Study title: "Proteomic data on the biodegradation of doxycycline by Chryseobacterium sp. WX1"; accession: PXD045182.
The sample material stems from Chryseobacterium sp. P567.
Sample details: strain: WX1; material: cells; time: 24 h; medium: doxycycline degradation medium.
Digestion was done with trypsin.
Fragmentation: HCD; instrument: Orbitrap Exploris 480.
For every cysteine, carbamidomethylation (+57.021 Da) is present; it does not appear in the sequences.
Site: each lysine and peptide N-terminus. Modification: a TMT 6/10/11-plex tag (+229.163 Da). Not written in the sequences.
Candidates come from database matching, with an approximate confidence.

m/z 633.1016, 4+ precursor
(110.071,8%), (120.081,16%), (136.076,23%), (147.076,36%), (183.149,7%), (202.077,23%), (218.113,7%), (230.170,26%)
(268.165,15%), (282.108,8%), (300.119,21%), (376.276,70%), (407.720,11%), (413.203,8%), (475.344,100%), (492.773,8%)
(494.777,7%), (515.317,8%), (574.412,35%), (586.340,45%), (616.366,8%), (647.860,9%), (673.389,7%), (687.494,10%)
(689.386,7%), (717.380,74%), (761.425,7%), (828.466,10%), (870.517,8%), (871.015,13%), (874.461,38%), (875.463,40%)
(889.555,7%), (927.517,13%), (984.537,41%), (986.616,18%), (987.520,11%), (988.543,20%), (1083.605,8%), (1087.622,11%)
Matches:
1. INEMPLGVGGASSTPSDLVVK: probable, 90%
Chemical formula: C105[13C]8H191N25[15N]2O35S
Calculated mass: 2528.3926 Da
Precursor mass error: -6.0 ppm
Share of listed intensity explained: 60%
Backbone bonds with an ion: 11 of 20
Precursor neutral mass: 2528.377 Da
Residues whose order the peaks leave open: I1-E3, P5-L6, G9-T14, S16-D17
Ions assigned: {"y2": 475.344, "b4": 717.380, "y1": 376.276, "b3": 586.340, "b7": 984.537, "y3": 574.412, "whole tag": 230.170, "int. PSD": 300.119, "y7": 986.616, "int. PLG": 268.165, "b6": 927.517, "y4": 687.494, "b8": 1083.605, "int. PSDL": 413.203, "int. PSD-H2O": 282.108, "a4": 689.386, "y6": 889.555}